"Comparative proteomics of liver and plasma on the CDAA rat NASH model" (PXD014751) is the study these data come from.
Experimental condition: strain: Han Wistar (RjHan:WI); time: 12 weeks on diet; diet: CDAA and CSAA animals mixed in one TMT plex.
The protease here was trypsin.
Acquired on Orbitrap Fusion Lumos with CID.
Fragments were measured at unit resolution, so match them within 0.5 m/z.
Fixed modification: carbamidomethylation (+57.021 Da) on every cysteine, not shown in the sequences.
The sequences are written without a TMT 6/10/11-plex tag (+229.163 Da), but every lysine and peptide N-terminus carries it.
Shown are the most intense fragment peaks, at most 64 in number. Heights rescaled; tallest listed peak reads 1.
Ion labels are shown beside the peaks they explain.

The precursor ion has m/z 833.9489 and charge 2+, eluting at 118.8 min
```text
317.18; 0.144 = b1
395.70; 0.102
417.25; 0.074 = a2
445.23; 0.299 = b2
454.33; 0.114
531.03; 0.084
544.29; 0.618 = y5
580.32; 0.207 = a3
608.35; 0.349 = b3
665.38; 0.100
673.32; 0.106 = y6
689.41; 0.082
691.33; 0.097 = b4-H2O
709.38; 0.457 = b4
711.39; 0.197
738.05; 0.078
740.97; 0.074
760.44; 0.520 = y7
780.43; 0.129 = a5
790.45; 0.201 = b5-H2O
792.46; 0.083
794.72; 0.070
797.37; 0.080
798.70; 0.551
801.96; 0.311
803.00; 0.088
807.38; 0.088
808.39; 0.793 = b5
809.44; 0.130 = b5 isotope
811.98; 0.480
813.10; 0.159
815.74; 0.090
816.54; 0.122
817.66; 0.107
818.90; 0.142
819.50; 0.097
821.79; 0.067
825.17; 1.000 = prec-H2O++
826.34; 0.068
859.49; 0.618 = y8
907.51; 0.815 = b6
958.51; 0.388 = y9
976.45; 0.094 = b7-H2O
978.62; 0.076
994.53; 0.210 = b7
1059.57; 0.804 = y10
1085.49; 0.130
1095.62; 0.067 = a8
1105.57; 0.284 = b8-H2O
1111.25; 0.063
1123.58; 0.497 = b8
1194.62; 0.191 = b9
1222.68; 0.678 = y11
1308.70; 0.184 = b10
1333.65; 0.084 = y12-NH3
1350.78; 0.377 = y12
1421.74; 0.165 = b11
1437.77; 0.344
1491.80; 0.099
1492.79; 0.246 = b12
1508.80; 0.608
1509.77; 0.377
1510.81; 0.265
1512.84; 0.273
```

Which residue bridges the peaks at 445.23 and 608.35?
The spacing comes out at 163.12. That corresponds to tyrosine (Y), residue mass 163.06.

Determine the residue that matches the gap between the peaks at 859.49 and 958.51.
It works out to 99.02, which fits valine (V) (residue mass 99.07).

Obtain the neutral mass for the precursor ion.
Neutral mass: 1665.883 Da; formula: (m/z − 1.00728) × 2.

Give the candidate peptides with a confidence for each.
SQYTVVSEANLAR [0.99]

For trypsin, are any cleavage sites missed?
No.

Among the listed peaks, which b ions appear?
b1, b2, b3, b4, b5, b6, b7, b8, b9, b10, b11 and b12.